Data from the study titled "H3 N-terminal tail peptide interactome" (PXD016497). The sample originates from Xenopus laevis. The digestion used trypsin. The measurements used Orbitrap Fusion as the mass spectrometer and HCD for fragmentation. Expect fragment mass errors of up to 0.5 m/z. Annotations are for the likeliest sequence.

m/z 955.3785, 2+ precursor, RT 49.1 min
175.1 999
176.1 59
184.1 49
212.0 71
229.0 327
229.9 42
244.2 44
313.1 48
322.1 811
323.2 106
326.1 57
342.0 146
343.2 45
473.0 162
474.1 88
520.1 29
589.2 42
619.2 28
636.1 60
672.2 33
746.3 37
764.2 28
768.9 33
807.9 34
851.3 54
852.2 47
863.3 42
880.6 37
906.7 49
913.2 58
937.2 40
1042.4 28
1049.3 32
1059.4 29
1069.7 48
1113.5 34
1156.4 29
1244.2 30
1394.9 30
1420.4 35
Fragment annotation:
175.1: y_1 +R
322.1: y_2 +F
473.0: y_3 +C[Trioxidation]
636.1: y_4 +Y
764.2: y_5 +Q
851.3: y_6 +S
229.0: b_2 +NN
342.0: b_3 +I
672.2: b_6 +SEN
1059.4: b_9 +EEE
619.2: y_4-NH3
746.3: y_5-H2O
212.0: b_2-NH3
913.2: b_8-NH3
1042.4: b_9-NH3
1420.4: b_12-NH3
What it could be:
#1 NNISENEEESQYC[Trioxidation]FR (confidence 85%)
Elemental formula: C76H112N22O34S
Mass error: -0.4 ppm
Explained intensity: 73%
Cleavages seen: 9 of 14
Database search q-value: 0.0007
Measured neutral mass: 1908.742 Da